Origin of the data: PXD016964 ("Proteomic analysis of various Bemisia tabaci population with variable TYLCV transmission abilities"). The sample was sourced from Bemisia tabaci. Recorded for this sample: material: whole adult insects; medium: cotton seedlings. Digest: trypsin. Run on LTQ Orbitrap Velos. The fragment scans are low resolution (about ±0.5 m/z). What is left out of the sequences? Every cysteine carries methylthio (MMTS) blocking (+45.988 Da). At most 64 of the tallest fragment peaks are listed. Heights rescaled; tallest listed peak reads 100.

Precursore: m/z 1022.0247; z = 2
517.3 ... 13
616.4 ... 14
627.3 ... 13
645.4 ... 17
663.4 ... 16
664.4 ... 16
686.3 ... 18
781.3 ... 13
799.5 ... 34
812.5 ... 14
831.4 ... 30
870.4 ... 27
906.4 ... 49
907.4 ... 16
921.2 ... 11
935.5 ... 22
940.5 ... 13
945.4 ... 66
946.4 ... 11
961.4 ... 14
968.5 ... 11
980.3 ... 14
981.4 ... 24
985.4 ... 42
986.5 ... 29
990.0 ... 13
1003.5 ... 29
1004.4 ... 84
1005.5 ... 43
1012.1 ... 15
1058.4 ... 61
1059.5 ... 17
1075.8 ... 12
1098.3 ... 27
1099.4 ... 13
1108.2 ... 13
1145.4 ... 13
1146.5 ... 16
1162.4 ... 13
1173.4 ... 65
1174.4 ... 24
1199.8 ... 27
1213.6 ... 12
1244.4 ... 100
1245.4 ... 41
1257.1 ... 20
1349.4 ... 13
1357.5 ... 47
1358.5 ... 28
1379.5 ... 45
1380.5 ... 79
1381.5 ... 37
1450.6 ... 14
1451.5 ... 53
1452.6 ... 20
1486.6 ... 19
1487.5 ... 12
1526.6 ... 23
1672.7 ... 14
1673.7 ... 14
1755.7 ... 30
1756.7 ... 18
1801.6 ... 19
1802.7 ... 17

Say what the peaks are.
y(4): 517.3
y(5): 616.4
y(7): 831.4
y(8): 945.4
y(9): 1058.4
y(10): 1173.4
y(11): 1244.4
y(12): 1357.5
y(13): 1486.6
y(14): 1672.7
y(15): 1801.6
b(5): 686.3
b(6): 799.5
b(7): 870.4
b(8): 985.4
b(9): 1098.3
b(13): 1526.6
b(15): 1755.7
b(6)-H2O: 781.3
b(8)-NH3: 968.5
y(8) 13C: 946.4
b(8) 13C: 986.5
y(9) 13C: 1059.5
b(9) 13C: 1099.4
y(10) 13C: 1174.4
y(11) 13C: 1245.4
y(12) 13C: 1358.5
y(13) 13C: 1487.5
y(14) 13C: 1673.7
b(15) 13C: 1756.7
y(15) 13C: 1802.7

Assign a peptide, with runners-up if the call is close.
LKEWEIADLNSQVNDLR, 99%

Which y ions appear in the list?
y4, y5, y7, y8, y9, y10, y11, y12, y13, y14 and y15.

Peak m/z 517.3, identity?
m/z 517.3 is assigned as y(4), that is, the last 4 residues (NDLR), charge 1+.

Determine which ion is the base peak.
The signal at m/z 1244.4 corresponds to y(11), namely the last 11 residues (ADLNSQVNDLR), charge 1+.

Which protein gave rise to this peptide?
Troponin I (BEMITA_LOCUS4324, A0A9P0G4D5), residues 125 to 141.